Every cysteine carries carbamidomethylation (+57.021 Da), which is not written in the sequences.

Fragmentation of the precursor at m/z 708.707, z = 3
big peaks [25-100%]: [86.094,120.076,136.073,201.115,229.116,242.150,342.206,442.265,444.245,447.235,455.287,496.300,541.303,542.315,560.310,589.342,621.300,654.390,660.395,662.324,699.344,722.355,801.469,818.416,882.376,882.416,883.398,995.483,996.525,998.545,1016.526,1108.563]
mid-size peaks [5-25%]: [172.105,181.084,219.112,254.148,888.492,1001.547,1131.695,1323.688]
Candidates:
* IDLLQAFSQLICTCNSLK | 99%
Elemental formula: C92H154N24O29S2 | Calculated mass: 2123.0755 Da | Explained intensity: 57% | Source protein: Integrator complex subunit 7 (INTS7, Q9NVH2) | Location: 625-642 | Taxon: Homo sapiens
Assigned peaks: 86.094 = immonium L/I, 219.112 = int AF, 229.116 = b2+, 242.150 = int LQ, 342.206 = b3+, 442.265 = int SQLI, 444.245 = y4-NH3+, 455.287 = b4+, 621.300 = y5+, 654.390 = b6+, 662.324 = y11++, 722.355 = y6+, 882.376 = y7+, 888.492 = b8+, 995.483 = y8+, 998.545 = b9-H2O+, 1016.526 = b9+, 1108.563 = y9+

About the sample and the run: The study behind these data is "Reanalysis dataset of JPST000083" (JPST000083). The sample was obtained from Homo sapiens. Experimental condition: strain: 414C2 induced pluripotent stem cell line; material: cells. Digest: trypsin. Mass spectrometer used: TripleTOF 5600.